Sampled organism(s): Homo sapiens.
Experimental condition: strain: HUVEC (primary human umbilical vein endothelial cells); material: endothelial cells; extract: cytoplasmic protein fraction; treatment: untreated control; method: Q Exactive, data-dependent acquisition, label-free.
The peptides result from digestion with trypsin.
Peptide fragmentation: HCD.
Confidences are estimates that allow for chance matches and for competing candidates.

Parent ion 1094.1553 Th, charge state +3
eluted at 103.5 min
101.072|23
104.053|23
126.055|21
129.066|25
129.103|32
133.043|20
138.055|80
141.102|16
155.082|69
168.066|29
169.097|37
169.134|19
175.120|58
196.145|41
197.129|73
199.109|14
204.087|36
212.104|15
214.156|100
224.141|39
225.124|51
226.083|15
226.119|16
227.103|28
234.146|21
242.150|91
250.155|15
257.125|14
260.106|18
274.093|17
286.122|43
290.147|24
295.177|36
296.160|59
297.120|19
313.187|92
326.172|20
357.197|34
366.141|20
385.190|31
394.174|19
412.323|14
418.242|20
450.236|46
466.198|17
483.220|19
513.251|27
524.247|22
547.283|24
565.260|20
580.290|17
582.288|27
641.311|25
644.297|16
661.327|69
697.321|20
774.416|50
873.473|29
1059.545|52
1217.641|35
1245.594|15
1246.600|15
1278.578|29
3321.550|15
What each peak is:
- y1, 175.12
- y2, 290.15
- y3, 418.24
- y4, 547.28
- y5, 661.33
- y6, 774.42
- y7, 873.47
- y9, 1059.55
- b2, 242.15
- b3, 313.19
- y5-NH3, 644.30
- b2-H2O, 224.14
- b2-NH3, 225.12
- b3-H2O, 295.18
- b3-NH3, 296.16
- b5-NH3, 450.24
- b6-H2O, 580.29
- a1, 101.07
- a2, 214.16
- int AP-CO, 141.10
- int PG, 155.08
- int AP, 169.10
- int APG, 226.12
- int QQ, 257.13
- int QM, 260.11
- int PGM, 286.12
- int PGMV, 385.19
- int PGMVQ, 513.25
- int PGMVQQ, 641.31
- Imm-M, 104.05
- Imm-C(cam), 133.04
Proposed peptides:
  QLAPGMVQQMQSVC(cam)SDC(cam)NGEGEVINEKDR via the M+1 peak 0.80
Observed mass: 3279.444 Da (M+1 peak)